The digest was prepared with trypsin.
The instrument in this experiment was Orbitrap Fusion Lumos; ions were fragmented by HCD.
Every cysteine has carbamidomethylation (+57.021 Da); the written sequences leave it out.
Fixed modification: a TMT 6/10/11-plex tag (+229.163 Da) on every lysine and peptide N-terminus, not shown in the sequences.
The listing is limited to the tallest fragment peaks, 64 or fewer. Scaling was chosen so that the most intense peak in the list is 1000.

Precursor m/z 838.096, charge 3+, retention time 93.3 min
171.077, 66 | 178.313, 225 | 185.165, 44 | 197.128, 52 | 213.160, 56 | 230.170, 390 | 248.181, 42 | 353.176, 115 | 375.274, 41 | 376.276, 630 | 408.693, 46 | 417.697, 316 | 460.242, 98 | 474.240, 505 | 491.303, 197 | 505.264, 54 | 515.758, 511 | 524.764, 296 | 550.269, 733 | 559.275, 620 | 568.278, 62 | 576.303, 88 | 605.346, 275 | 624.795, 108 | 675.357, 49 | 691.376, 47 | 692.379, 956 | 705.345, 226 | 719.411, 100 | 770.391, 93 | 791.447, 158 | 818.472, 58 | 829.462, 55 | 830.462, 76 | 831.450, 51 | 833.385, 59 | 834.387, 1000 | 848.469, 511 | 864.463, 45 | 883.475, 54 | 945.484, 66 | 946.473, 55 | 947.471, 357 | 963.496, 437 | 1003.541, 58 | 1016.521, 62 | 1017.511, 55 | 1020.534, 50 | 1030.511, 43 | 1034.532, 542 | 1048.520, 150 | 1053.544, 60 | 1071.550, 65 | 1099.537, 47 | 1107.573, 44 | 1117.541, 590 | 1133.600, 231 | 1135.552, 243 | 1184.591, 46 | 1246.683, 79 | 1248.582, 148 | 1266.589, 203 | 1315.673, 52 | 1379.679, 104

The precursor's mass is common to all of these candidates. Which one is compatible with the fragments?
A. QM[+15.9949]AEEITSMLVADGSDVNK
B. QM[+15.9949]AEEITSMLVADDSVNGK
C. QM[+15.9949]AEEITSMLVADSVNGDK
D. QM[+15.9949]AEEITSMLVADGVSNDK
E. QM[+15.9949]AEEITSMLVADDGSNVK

Answer: D

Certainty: 0.99
Ion assignments:
internal LV-CO: 185.165
internal LV: 213.160
cleaved tag: 230.170
y1+: 376.276
y2+: 491.303
b2+: 505.264
b3-NH3+: 559.275
b3+: 576.303
y3+: 605.346
y4-NH3+: 675.357
y4+: 692.379
b4+: 705.345
b5-CH4SO+: 770.391
y5+: 791.447
y6-H2O+: 830.462
y6-NH3+: 831.450
b5+: 834.387
y6+: 848.469
b6-CH4SO+: 883.475
y7-H2O+: 945.484
y7-NH3+: 946.473
b6+: 947.471
y7+: 963.496
y8-H2O+: 1016.521
y8-NH3+: 1017.511
b7-H2O+: 1030.511
y8+: 1034.532
b7+: 1048.520
b8-CH4SO+: 1071.550
b8-H2O+: 1117.541
y9+: 1133.600
b8+: 1135.552
y10+: 1246.683
b9-H2O+: 1248.582
b9+: 1266.589
b10-CH4SO+: 1315.673
b10+: 1379.679